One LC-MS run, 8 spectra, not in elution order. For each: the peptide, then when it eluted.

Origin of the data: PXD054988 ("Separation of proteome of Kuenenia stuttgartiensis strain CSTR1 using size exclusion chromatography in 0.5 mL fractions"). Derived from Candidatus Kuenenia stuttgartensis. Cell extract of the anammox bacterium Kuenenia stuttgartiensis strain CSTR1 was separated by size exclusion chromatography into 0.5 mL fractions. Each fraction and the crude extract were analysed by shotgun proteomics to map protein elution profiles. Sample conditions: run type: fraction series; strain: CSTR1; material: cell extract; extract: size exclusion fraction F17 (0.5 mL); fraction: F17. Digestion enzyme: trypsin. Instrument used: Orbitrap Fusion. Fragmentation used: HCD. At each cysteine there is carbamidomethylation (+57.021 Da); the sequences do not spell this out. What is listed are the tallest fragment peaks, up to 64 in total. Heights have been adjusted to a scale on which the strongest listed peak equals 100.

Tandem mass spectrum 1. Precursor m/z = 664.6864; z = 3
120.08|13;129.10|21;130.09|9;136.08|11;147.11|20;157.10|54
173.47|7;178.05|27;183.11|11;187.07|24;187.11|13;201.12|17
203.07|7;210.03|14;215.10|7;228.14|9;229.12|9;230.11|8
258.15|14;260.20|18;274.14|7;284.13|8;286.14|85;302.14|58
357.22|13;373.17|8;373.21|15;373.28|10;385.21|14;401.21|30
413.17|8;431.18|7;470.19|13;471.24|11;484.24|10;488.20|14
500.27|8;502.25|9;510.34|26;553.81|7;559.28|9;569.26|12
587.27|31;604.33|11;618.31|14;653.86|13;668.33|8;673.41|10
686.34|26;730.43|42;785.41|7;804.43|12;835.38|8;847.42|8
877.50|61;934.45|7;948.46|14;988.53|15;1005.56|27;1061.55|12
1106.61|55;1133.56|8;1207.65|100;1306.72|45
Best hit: VGEVSDVVTTQFGYHIIK
Confidence in the match: 99%
Annotated peaks:
120.08|13 <imm. F>;129.10|21 <a2>;130.09|9 <y1-NH3>;136.08|11 <imm. Y>;147.11|20 <y1>;157.10|54 <b2>
173.47|7 <unassigned>;178.05|27 <unassigned>;183.11|11 <internal-VT-H2O>;187.07|24 <internal-GE>;187.11|13 <internal-VS>;201.12|17 <internal-VT>
203.07|7 <internal-SD>;210.03|14 <unassigned>;215.10|7 <internal-DV>;228.14|9 <unassigned>;229.12|9 <internal-EV>;230.11|8 <internal-TQ>
258.15|14 <a3>;260.20|18 <y2>;274.14|7 <unassigned>;284.13|8 <internal-VSD-H2O>;286.14|85 <b3>;302.14|58 <internal-VSD>
357.22|13 <a4>;373.17|8 <internal-GEVS>;373.21|15 <unassigned>;373.28|10 <y3>;385.21|14 <b4>;401.21|30 <internal-VSDV>
413.17|8 <unassigned>;431.18|7 <internal-EVSD>;470.19|13 <unassigned>;471.24|11 <internal-GYHI>;484.24|10 <unassigned>;488.20|14 <unassigned>
500.27|8 <unassigned>;502.25|9 <unassigned>;510.34|26 <y4>;553.81|7 <y9²⁺>;559.28|9 <a6>;569.26|12 <b6-H2O>
587.27|31 <b6>;604.33|11 <y10²⁺>;618.31|14 <unassigned>;653.86|13 <y11²⁺>;668.33|8 <b7-H2O>;673.41|10 <y5>
686.34|26 <b7>;730.43|42 <y6>;785.41|7 <b8>;804.43|12 <y14²⁺>;835.38|8 <unassigned>;847.42|8 <unassigned>
877.50|61 <y7>;934.45|7 <unassigned>;948.46|14 <unassigned>;988.53|15 <y8-NH3>;1005.56|27 <y8>;1061.55|12 <unassigned>
1106.61|55 <y9>;1133.56|8 <unassigned>;1207.65|100 <y10>;1306.72|45 <y11>
RT (min): 26.8

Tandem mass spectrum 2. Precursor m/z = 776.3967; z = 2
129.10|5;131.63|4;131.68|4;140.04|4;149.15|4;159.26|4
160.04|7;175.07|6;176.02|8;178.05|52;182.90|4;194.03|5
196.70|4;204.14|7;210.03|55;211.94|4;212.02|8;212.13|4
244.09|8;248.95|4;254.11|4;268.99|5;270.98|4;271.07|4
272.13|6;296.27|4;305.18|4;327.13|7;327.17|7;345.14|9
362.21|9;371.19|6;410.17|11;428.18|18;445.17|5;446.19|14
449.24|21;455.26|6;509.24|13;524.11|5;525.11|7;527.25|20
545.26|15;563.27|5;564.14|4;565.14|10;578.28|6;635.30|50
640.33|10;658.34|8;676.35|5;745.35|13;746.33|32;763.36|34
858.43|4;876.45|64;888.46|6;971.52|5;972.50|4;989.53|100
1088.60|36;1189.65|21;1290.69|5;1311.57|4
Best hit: SSSTTVLIQGESGTGK
Confidence in the match: 99%
Annotated peaks:
129.10|5 <y1-H2O>;131.63|4 <unassigned>;131.68|4 <unassigned>;140.04|4 <unassigned>;149.15|4 <unassigned>;159.26|4 <unassigned>
160.04|7 <unassigned>;175.07|6 <b2>;176.02|8 <unassigned>;178.05|52 <unassigned>;182.90|4 <unassigned>;194.03|5 <unassigned>
196.70|4 <unassigned>;204.14|7 <y2>;210.03|55 <unassigned>;211.94|4 <unassigned>;212.02|8 <unassigned>;212.13|4 <unassigned>
244.09|8 <b3-H2O>;248.95|4 <unassigned>;254.11|4 <unassigned>;268.99|5 <unassigned>;270.98|4 <unassigned>;271.07|4 <unassigned>
272.13|6 <unassigned>;296.27|4 <unassigned>;305.18|4 <y3>;327.13|7 <unassigned>;327.17|7 <unassigned>;345.14|9 <b4-H2O>
362.21|9 <y4>;371.19|6 <unassigned>;410.17|11 <unassigned>;428.18|18 <unassigned>;445.17|5 <unassigned>;446.19|14 <b5-H2O>
449.24|21 <y5>;455.26|6 <unassigned>;509.24|13 <unassigned>;524.11|5 <unassigned>;525.11|7 <unassigned>;527.25|20 <unassigned>
545.26|15 <b6-H2O>;563.27|5 <b6>;564.14|4 <unassigned>;565.14|10 <unassigned>;578.28|6 <y6>;635.30|50 <y7>
640.33|10 <unassigned>;658.34|8 <b7-H2O>;676.35|5 <b7>;745.35|13 <y8-H2O>;746.33|32 <y8-NH3>;763.36|34 <y8>
858.43|4 <y9-H2O>;876.45|64 <y9>;888.46|6 <unassigned>;971.52|5 <y10-H2O>;972.50|4 <y10-NH3>;989.53|100 <y10>
1088.60|36 <y11>;1189.65|21 <y12>;1290.69|5 <y13>;1311.57|4 <unassigned>
RT (min): 18.0

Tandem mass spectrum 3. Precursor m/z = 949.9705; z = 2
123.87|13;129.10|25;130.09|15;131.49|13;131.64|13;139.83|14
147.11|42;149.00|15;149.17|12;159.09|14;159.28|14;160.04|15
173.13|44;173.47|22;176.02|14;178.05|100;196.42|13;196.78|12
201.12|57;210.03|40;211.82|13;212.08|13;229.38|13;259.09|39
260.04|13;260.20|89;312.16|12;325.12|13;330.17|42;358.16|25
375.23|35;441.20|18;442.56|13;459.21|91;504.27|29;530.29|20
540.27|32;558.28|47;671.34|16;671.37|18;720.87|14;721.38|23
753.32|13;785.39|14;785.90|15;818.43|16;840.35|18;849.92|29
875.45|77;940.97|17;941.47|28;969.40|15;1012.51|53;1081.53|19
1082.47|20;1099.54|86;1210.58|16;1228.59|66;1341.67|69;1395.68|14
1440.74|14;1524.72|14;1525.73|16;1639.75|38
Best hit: SLEEVLESHGSNIEDLK
Confidence in the match: 99%
Annotated peaks:
123.87|13 <unassigned>;129.10|25 <y1-H2O>;130.09|15 <y1-NH3>;131.49|13 <unassigned>;131.64|13 <unassigned>;139.83|14 <unassigned>
147.11|42 <y1>;149.00|15 <unassigned>;149.17|12 <unassigned>;159.09|14 <unassigned>;159.28|14 <unassigned>;160.04|15 <unassigned>
173.13|44 <a2>;173.47|22 <unassigned>;176.02|14 <unassigned>;178.05|100 <unassigned>;196.42|13 <unassigned>;196.78|12 <unassigned>
201.12|57 <b2>;210.03|40 <unassigned>;211.82|13 <unassigned>;212.08|13 <unassigned>;229.38|13 <unassigned>;259.09|39 <internal-EE>
260.04|13 <unassigned>;260.20|89 <y2>;312.16|12 <b3-H2O>;325.12|13 <unassigned>;330.17|42 <b3>;358.16|25 <internal-EEV>
375.23|35 <y3>;441.20|18 <b4-H2O>;442.56|13 <unassigned>;459.21|91 <b4>;504.27|29 <y4>;530.29|20 <a5>
540.27|32 <b5-H2O>;558.28|47 <b5>;671.34|16 <y12²⁺>;671.37|18 <b6>;720.87|14 <y13²⁺>;721.38|23 <y13²⁺ iso1>
753.32|13 <unassigned>;785.39|14 <y14²⁺>;785.90|15 <y14²⁺ iso1>;818.43|16 <y7>;840.35|18 <unassigned>;849.92|29 <y15²⁺>
875.45|77 <y8>;940.97|17 <precursor-H2O²⁺>;941.47|28 <precursor-H2O²⁺ iso1>;969.40|15 <unassigned>;1012.51|53 <y9>;1081.53|19 <b10>
1082.47|20 <unassigned>;1099.54|86 <y10>;1210.58|16 <y11-H2O>;1228.59|66 <y11>;1341.67|69 <y12>;1395.68|14 <b13>
1440.74|14 <y13>;1524.72|14 <b14>;1525.73|16 <b14 iso1>;1639.75|38 <b15>
RT (min): 25.8

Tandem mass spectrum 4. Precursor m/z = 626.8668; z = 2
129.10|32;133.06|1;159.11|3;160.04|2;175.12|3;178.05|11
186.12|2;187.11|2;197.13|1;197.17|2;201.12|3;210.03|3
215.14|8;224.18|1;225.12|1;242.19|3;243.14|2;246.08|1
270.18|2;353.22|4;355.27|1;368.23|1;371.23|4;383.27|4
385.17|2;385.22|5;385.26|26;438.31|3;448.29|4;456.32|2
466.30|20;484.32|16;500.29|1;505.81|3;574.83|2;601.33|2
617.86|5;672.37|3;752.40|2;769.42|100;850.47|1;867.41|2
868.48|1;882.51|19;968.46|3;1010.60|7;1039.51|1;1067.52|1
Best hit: EIKLPATDPIR
Confidence in the match: 99%
Annotated peaks:
129.10|32 <unassigned>;133.06|1 <unassigned>;159.11|3 <unassigned>;160.04|2 <unassigned>;175.12|3 <y1>;178.05|11 <unassigned>
186.12|2 <unassigned>;187.11|2 <unassigned>;197.13|1 <unassigned>;197.17|2 <unassigned>;201.12|3 <unassigned>;210.03|3 <unassigned>
215.14|8 <a2>;224.18|1 <unassigned>;225.12|1 <b2-H2O>;242.19|3 <internal-IK>;243.14|2 <b2>;246.08|1 <unassigned>
270.18|2 <unassigned>;353.22|4 <b3-H2O>;355.27|1 <internal-IKL>;368.23|1 <y3-NH3>;371.23|4 <b3>;383.27|4 <unassigned>
385.17|2 <internal-PATD>;385.22|5 <y7²⁺>;385.26|26 <y3>;438.31|3 <unassigned>;448.29|4 <unassigned>;456.32|2 <a4>
466.30|20 <b4-H2O>;484.32|16 <b4>;500.29|1 <y4>;505.81|3 <y9²⁺>;574.83|2 <unassigned>;601.33|2 <y5>
617.86|5 <precursor-H2O²⁺>;672.37|3 <y6>;752.40|2 <y7-NH3>;769.42|100 <y7>;850.47|1 <b8-H2O>;867.41|2 <unassigned>
868.48|1 <b8>;882.51|19 <y8>;968.46|3 <unassigned>;1010.60|7 <y9>;1039.51|1 <unassigned>;1067.52|1 <unassigned>
RT (min): 21.0

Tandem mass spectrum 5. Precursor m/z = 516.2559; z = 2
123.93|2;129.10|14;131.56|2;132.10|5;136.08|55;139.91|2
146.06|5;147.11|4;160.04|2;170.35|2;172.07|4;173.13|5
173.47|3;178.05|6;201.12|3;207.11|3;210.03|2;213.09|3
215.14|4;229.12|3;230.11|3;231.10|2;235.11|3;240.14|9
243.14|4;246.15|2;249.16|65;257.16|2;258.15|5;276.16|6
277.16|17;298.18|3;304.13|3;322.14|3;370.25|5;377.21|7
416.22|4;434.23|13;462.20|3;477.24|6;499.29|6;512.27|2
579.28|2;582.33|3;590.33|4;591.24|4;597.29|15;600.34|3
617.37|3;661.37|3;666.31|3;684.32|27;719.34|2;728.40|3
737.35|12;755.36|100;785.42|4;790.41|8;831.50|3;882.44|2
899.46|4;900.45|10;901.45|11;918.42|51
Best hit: IYASYGTEK
Confidence in the match: 99%
Annotated peaks:
123.93|2 <unassigned>;129.10|14 <y1-H2O>;131.56|2 <unassigned>;132.10|5 <unassigned>;136.08|55 <imm. Y>;139.91|2 <unassigned>
146.06|5 <unassigned>;147.11|4 <y1>;160.04|2 <unassigned>;170.35|2 <unassigned>;172.07|4 <unassigned>;173.13|5 <unassigned>
173.47|3 <unassigned>;178.05|6 <unassigned>;201.12|3 <unassigned>;207.11|3 <internal-YA-CO>;210.03|2 <unassigned>;213.09|3 <internal-TE-H2O>
215.14|4 <unassigned>;229.12|3 <unassigned>;230.11|3 <unassigned>;231.10|2 <internal-TE>;235.11|3 <internal-YA>;240.14|9 <unassigned>
243.14|4 <unassigned>;246.15|2 <unassigned>;249.16|65 <a2>;257.16|2 <unassigned>;258.15|5 <y2-H2O>;276.16|6 <y2>
277.16|17 <b2>;298.18|3 <unassigned>;304.13|3 <internal-YAS-H2O>;322.14|3 <internal-YAS>;370.25|5 <unassigned>;377.21|7 <y3>
416.22|4 <y4-H2O>;434.23|13 <y4>;462.20|3 <unassigned>;477.24|6 <unassigned>;499.29|6 <unassigned>;512.27|2 <unassigned>
579.28|2 <y5-H2O>;582.33|3 <unassigned>;590.33|4 <unassigned>;591.24|4 <unassigned>;597.29|15 <y5>;600.34|3 <unassigned>
617.37|3 <unassigned>;661.37|3 <unassigned>;666.31|3 <y6-H2O>;684.32|27 <y6>;719.34|2 <unassigned>;728.40|3 <unassigned>
737.35|12 <y7-H2O>;755.36|100 <y7>;785.42|4 <unassigned>;790.41|8 <unassigned>;831.50|3 <unassigned>;882.44|2 <unassigned>
899.46|4 <unassigned>;900.45|10 <unassigned>;901.45|11 <unassigned>;918.42|51 <y8>
RT (min): 15.3

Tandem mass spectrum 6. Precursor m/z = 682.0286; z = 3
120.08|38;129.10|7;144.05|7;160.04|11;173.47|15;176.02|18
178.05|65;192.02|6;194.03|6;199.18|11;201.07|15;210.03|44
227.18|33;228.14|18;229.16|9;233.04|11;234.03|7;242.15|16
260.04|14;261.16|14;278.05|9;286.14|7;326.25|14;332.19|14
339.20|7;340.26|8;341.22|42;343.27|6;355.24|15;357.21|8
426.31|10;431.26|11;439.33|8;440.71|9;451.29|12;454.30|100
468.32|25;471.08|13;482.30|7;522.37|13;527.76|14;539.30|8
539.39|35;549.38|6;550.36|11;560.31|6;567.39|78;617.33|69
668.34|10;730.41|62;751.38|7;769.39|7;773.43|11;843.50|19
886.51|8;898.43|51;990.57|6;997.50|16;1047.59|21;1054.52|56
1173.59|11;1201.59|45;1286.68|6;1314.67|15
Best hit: RVGPEETEVGFIIGEVANK
Confidence in the match: 99%
Annotated peaks:
120.08|38 <imm. F>;129.10|7 <y1-H2O>;144.05|7 <unassigned>;160.04|11 <unassigned>;173.47|15 <unassigned>;176.02|18 <unassigned>
178.05|65 <unassigned>;192.02|6 <unassigned>;194.03|6 <unassigned>;199.18|11 <unassigned>;201.07|15 <unassigned>;210.03|44 <unassigned>
227.18|33 <unassigned>;228.14|18 <unassigned>;229.16|9 <unassigned>;233.04|11 <unassigned>;234.03|7 <unassigned>;242.15|16 <unassigned>
260.04|14 <unassigned>;261.16|14 <y2>;278.05|9 <unassigned>;286.14|7 <internal-EVG>;326.25|14 <unassigned>;332.19|14 <y3>
339.20|7 <unassigned>;340.26|8 <unassigned>;341.22|42 <unassigned>;343.27|6 <unassigned>;355.24|15 <unassigned>;357.21|8 <unassigned>
426.31|10 <unassigned>;431.26|11 <y4>;439.33|8 <unassigned>;440.71|9 <b8-H2O²⁺>;451.29|12 <unassigned>;454.30|100 <unassigned>
468.32|25 <unassigned>;471.08|13 <unassigned>;482.30|7 <unassigned>;522.37|13 <unassigned>;527.76|14 <b10²⁺>;539.30|8 <b5>
539.39|35 <unassigned>;549.38|6 <unassigned>;550.36|11 <unassigned>;560.31|6 <y5>;567.39|78 <unassigned>;617.33|69 <y6>
668.34|10 <b6>;730.41|62 <y7>;751.38|7 <b7-H2O>;769.39|7 <b7>;773.43|11 <unassigned>;843.50|19 <y8>
886.51|8 <unassigned>;898.43|51 <b8>;990.57|6 <y9>;997.50|16 <b9>;1047.59|21 <y10>;1054.52|56 <b10>
1173.59|11 <a11>;1201.59|45 <b11>;1286.68|6 <a12>;1314.67|15 <b12>
RT (min): 29.2

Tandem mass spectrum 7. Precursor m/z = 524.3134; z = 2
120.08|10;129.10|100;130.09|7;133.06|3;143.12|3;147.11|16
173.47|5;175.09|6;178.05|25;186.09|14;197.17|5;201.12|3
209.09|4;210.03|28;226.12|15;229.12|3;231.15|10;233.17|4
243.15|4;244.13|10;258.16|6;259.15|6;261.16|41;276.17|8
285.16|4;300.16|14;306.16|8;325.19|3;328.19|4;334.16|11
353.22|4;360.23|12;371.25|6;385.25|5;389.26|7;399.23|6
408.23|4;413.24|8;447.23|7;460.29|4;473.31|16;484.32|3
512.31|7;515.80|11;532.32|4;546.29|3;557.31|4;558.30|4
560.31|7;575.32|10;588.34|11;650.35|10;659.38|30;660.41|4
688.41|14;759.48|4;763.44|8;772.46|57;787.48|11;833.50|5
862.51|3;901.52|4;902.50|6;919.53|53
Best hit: KFLADLVNK
Confidence in the match: 99%
Annotated peaks:
120.08|10 <imm. F>;129.10|100 <y1-H2O>;130.09|7 <y1-NH3>;133.06|3 <unassigned>;143.12|3 <unassigned>;147.11|16 <y1>
173.47|5 <unassigned>;175.09|6 <unassigned>;178.05|25 <unassigned>;186.09|14 <unassigned>;197.17|5 <unassigned>;201.12|3 <internal-DL-CO>
209.09|4 <unassigned>;210.03|28 <unassigned>;226.12|15 <unassigned>;229.12|3 <internal-DL>;231.15|10 <unassigned>;233.17|4 <unassigned>
243.15|4 <y2-H2O>;244.13|10 <y2-NH3>;258.16|6 <b2-H2O>;259.15|6 <b2-NH3>;261.16|41 <y2>;276.17|8 <b2>
285.16|4 <unassigned>;300.16|14 <internal-LAD>;306.16|8 <unassigned>;325.19|3 <unassigned>;328.19|4 <internal-DLV>;334.16|11 <unassigned>
353.22|4 <unassigned>;360.23|12 <y3>;371.25|6 <b3-H2O>;385.25|5 <unassigned>;389.26|7 <b3>;399.23|6 <internal-ADLV>
408.23|4 <unassigned>;413.24|8 <internal-LADL>;447.23|7 <internal-FLAD>;460.29|4 <b4>;473.31|16 <y4>;484.32|3 <unassigned>
512.31|7 <unassigned>;515.80|11 <precursor-NH3²⁺>;532.32|4 <unassigned>;546.29|3 <unassigned>;557.31|4 <b5-H2O>;558.30|4 <b5-NH3>
560.31|7 <unassigned>;575.32|10 <b5>;588.34|11 <y5>;650.35|10 <unassigned>;659.38|30 <y6>;660.41|4 <a6>
688.41|14 <b6>;759.48|4 <a7>;763.44|8 <unassigned>;772.46|57 <y7>;787.48|11 <b7>;833.50|5 <unassigned>
862.51|3 <unassigned>;901.52|4 <b8>;902.50|6 <y8-NH3>;919.53|53 <y8>
RT (min): 23.2

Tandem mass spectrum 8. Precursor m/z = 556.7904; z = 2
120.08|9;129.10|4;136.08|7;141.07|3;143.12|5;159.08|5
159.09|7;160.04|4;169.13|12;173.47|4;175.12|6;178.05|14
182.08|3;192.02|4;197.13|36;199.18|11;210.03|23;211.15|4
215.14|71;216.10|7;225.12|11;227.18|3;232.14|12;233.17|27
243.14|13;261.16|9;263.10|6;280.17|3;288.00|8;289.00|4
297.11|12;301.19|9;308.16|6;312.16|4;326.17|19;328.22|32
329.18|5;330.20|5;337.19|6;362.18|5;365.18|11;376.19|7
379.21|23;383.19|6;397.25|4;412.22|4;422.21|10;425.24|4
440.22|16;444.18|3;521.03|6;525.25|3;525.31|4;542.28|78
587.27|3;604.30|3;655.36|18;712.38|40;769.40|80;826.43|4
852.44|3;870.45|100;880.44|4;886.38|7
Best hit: ELTGGIYFGR
Confidence in the match: 99%
Annotated peaks:
120.08|9 <imm. F>;129.10|4 <unassigned>;136.08|7 <imm. Y>;141.07|3 <internal-TG-H2O>;143.12|5 <unassigned>;159.08|5 <internal-TG>
159.09|7 <unassigned>;160.04|4 <unassigned>;169.13|12 <unassigned>;173.47|4 <unassigned>;175.12|6 <y1>;178.05|14 <unassigned>
182.08|3 <unassigned>;192.02|4 <unassigned>;197.13|36 <unassigned>;199.18|11 <unassigned>;210.03|23 <unassigned>;211.15|4 <unassigned>
215.14|71 <a2>;216.10|7 <internal-TGG>;225.12|11 <b2-H2O>;227.18|3 <unassigned>;232.14|12 <y2>;233.17|27 <unassigned>
243.14|13 <b2>;261.16|9 <unassigned>;263.10|6 <unassigned>;280.17|3 <unassigned>;288.00|8 <unassigned>;289.00|4 <unassigned>
297.11|12 <unassigned>;301.19|9 <unassigned>;308.16|6 <unassigned>;312.16|4 <unassigned>;326.17|19 <b3-H2O>;328.22|32 <unassigned>
329.18|5 <internal-LTGG>;330.20|5 <unassigned>;337.19|6 <unassigned>;362.18|5 <y3-NH3>;365.18|11 <unassigned>;376.19|7 <unassigned>
379.21|23 <y3>;383.19|6 <b4-H2O>;397.25|4 <unassigned>;412.22|4 <unassigned>;422.21|10 <unassigned>;425.24|4 <unassigned>
440.22|16 <b5-H2O>;444.18|3 <unassigned>;521.03|6 <unassigned>;525.25|3 <y4-NH3>;525.31|4 <unassigned>;542.28|78 <y4>
587.27|3 <unassigned>;604.30|3 <unassigned>;655.36|18 <y5>;712.38|40 <y6>;769.40|80 <y7>;826.43|4 <unassigned>
852.44|3 <y8-H2O>;870.45|100 <y8>;880.44|4 <unassigned>;886.38|7 <unassigned>
RT (min): 24.3